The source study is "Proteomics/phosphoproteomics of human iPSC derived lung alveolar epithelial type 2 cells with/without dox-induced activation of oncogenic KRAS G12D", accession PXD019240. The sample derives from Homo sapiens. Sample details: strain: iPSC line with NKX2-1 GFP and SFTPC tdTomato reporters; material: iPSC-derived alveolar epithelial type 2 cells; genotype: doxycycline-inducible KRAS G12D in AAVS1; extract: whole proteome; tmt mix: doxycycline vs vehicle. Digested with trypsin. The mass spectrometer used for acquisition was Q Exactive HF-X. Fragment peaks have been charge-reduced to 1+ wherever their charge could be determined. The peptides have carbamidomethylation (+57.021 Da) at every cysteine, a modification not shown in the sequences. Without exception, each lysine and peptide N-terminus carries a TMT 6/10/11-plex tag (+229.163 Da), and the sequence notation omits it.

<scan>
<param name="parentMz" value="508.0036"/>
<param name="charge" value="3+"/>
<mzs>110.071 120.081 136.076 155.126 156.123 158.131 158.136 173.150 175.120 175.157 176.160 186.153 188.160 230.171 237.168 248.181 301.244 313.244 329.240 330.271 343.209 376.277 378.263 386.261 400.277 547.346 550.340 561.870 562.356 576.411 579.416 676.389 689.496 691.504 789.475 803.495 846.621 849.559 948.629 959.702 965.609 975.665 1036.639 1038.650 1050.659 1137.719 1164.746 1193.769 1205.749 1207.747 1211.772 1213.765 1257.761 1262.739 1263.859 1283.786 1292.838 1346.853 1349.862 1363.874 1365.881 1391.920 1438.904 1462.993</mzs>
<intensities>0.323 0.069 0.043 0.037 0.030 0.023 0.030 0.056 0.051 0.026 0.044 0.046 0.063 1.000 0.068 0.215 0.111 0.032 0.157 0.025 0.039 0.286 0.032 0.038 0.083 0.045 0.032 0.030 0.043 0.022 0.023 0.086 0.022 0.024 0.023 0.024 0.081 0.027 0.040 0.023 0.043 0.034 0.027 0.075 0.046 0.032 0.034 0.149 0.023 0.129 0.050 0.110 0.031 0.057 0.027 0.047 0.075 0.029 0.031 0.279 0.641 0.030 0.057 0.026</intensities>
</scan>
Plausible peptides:
  VAFEIKK (prob. 0.99)
Modifications: only the fixed ones
Calculated monoisotopic mass: 1520.9899 Da
Error: -0.6 ppm
Intensity explained: 39%
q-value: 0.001
From protein: Centromere protein H (CENPH, Q9H3R5)
Residues: 94-100
Organism: Homo sapiens
Observed mass: 1520.989 Da
Assignments: Imm-F at 120.081; intact tag at 230.171; a(1) at 301.244; b(1) at 329.240; y(1) at 376.277; b(2) at 400.277; b(3) at 547.346; y(5)(2+) at 561.870; b(4) at 676.389; b(5) at 789.475; y(3) at 846.621; y(4) at 975.665; y(6) at 1193.769